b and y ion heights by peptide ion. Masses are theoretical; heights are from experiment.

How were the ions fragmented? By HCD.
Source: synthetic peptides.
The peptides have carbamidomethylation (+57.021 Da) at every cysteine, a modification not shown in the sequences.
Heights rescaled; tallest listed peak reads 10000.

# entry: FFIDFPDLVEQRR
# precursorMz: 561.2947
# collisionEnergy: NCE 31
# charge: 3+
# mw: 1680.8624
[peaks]
"175.1190","998" "y1"|"230.1430","197" "y3²⁺"|"295.1441","3542" "b2"|"400.7405","3154" "y6²⁺"|"458.2540","286" "y7²⁺"|"459.2786","594" "y3"|"506.7803","2124" "y8²⁺"|"580.3146","9170" "y9²⁺"|"637.8280","5552" "y10²⁺"|"694.3701","10000" "y11²⁺"
"767.9042","1749" "y12²⁺"|"800.4737","169" "y6"

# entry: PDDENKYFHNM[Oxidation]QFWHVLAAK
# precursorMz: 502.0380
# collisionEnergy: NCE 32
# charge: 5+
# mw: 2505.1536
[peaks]
"147.1128","9214" "y1"|"213.0870","2744" "b2"|"218.1499","5273" "y2"|"289.1870","5615" "y3"|"319.7029","1921" "y6²⁺"|"328.1139","5674" "b3"|"402.2711","10000" "y4"|"412.7425","1368" "y7²⁺"|"420.8475","1307" "b10³⁺"|"431.6825","952" "b7²⁺"
"457.1565","3140" "b4"|"499.9189","1403" "y12³⁺"|"501.3395","5586" "y5"|"548.9417","1797" "y13³⁺"|"571.1995","1068" "b5"|"638.3984","3801" "y6"|"669.2811","2617" "b15³⁺"|"768.3146","1589" "b12²⁺"

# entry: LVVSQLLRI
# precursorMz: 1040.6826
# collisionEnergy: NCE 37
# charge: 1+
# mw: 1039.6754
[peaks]
"213.1598","2771" "b2"|"288.2030","575" "y2"|"312.2282","1410" "b3"|"399.2602","664" "b4"|"401.2871","328" "y3"|"527.3188","865" "b5"|"640.4028","622" "b6"|"729.4617","291" "y6"|"909.5880","830" "b8"|"927.5986","10000" "y8"

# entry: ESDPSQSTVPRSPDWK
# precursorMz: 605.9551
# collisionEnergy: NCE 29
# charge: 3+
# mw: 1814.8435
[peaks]
"147.1128","1023" "y1"|"217.0819","500" "b2"|"332.1089","319" "b3"|"333.1921","6440" "y2"|"443.2325","1412" "y7²⁺"|"492.7667","654" "y8²⁺"|"543.2905","889" "y9²⁺"|"545.2719","242" "y4"|"586.8066","5361" "y10²⁺"|"632.3038","102" "y5"
"650.8359","2632" "y11²⁺"|"694.3519","5063" "y12²⁺"|"742.8782","10000" "y13²⁺"|"788.4050","207" "y6"|"800.3917","1614" "y14²⁺"|"843.9077","671" "y15²⁺"|"885.4577","2407" "y7"|"984.5261","345" "y8"|"1085.5739","408" "y9"|"1172.6058","605" "y10"
"1387.6964","118" "y12"

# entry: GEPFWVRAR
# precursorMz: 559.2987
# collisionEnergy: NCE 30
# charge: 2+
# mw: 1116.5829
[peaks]
"175.1190","616" "y1"|"187.0713","326" "b2"|"246.1561","200" "y2"|"284.1241","148" "b3"|"344.2061","170" "y5²⁺"|"402.2572","129" "y3"|"417.7403","90" "y6²⁺"|"466.2667","10000" "y7²⁺"|"501.3256","188" "y4"|"530.7880","211" "y8²⁺"
"617.2719","100" "b5"|"687.4049","304" "y5"|"834.4733","234" "y6"|"872.4413","182" "b7"|"931.5261","311" "y7"|"943.4785","259" "b8"

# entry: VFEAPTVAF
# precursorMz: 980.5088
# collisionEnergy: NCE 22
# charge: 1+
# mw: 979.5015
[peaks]
"247.1441","318" "b2"|"336.1918","140" "y3"|"376.1867","516" "b3"|"447.2238","1407" "b4"|"534.2922","10000" "y5"|"544.2766","317" "b5"|"605.3293","2213" "y6"|"645.3243","1431" "b6"|"734.3719","451" "y7"|"744.3926","8774" "b7"
"815.4298","4624" "b8"|"881.4404","95" "y8"

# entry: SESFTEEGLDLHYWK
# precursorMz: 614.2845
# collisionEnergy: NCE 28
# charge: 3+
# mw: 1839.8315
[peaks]
"147.1128","4924" "y1"|"217.0819","10000" "b2"|"304.1139","2240" "b3"|"333.1921","2477" "y2"|"496.2554","3171" "y3"|"516.2691","984" "y8²⁺"|"580.7904","1205" "y9²⁺"|"645.3117","2642" "y10²⁺"|"695.8355","6382" "y11²⁺"|"769.3698","2240" "y12²⁺"
"812.8857","6650" "y13²⁺"|"1031.5309","4158" "y8"|"1160.5735","2920" "y9"

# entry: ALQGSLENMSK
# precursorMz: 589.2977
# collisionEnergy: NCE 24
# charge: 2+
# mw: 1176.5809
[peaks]
"147.1128","413" "y1"|"185.1284","3877" "b2"|"234.1448","989" "y2"|"313.1870","2502" "b3"|"361.1811","67" "y6²⁺"|"365.1853","437" "y3"|"370.2085","602" "b4"|"404.6971","130" "y7²⁺"|"457.2405","312" "b5"|"479.2282","1603" "y4"
"497.2371","9097" "y9²⁺"|"553.7792","1365" "y10²⁺"|"570.3246","194" "b6"|"608.2708","1798" "y5"|"699.3672","119" "b7"|"721.3549","1310" "y6"|"808.3869","1707" "y7"|"813.4101","100" "b8"|"865.4084","10000" "y8"|"944.4506","240" "b9"
"993.4670","3857" "y9"|"1031.4827","67" "b10"|"1106.5510","23" "y10"

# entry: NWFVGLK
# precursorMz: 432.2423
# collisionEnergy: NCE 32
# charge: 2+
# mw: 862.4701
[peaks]
"147.1128","4917" "y1"|"260.1969","1587" "y2"|"282.1812","422" "y5²⁺"|"301.1295","1169" "b2"|"317.2183","6743" "y3"|"375.2209","97" "y6²⁺"|"416.2867","5825" "y4"|"448.1979","434" "b3"|"563.3552","10000" "y5"|"749.4344","1182" "y6"

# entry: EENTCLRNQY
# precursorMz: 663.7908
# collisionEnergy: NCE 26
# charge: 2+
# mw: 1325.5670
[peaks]
"182.0812","4763" "y1"|"259.0925","4285" "b2"|"310.1397","2357" "y2"|"373.1354","1956" "b3"|"424.1827","2261" "y3"|"474.1831","1346" "b4"|"534.7482","1570" "y8²⁺"|"573.2538","3149" "b9²⁺"|"580.2838","9697" "y4"|"634.2137","1179" "b5"
"693.3679","7642" "y5"|"853.3985","10000" "y6"|"903.3989","3638" "b7"|"954.4462","6143" "y7"|"1017.4418","2478" "b8"|"1068.4891","8940" "y8"

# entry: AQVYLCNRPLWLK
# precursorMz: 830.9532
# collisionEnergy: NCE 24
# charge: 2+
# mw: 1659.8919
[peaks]
"147.1128","2915" "y1"|"200.1030","7402" "b2"|"260.1969","4102" "y2"|"299.1714","5859" "b3"|"446.2762","2539" "y3"|"462.2347","2069" "b4"|"575.3188","1625" "b5"|"600.3395","601" "y9²⁺"|"656.4130","3086" "y5"|"681.8712","4756" "y10²⁺"
"701.3585","4956" "b11²⁺"|"731.4054","10000" "y11²⁺"|"757.9005","2729" "b12²⁺"|"795.4347","950" "y12²⁺"|"926.5571","1959" "y7"|"1005.4935","3745" "b8"|"1086.5876","6025" "y8"|"1199.6718","3589" "y9"|"1215.6302","2793" "b10"|"1362.7351","4604" "y10"
"1401.7096","2717" "b11"|"1461.8035","2119" "y11"|"1514.7937","1814" "b12"